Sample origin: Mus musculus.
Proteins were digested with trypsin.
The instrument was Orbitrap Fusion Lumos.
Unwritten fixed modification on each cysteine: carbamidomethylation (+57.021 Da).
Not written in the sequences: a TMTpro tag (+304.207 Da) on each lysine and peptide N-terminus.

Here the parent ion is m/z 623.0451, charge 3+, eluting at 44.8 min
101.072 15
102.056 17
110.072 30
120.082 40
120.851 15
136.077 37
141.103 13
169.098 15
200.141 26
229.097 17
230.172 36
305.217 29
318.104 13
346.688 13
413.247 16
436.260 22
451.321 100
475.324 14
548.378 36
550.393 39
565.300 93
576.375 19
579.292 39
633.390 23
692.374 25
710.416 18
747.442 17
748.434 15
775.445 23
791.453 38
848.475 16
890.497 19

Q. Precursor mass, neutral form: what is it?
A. From (m/z − 1.00728) × 3 we get 1866.113 Da.

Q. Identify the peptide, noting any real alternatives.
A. NCLVGENLLVK (confidence 0.90)

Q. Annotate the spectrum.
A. 102.056: E immonium | 305.217: tag ion | 451.321: y(1) | 550.393: y(2) | 579.292: b(2) | 692.374: b(3) | 791.453: b(4) | 848.475: b(5)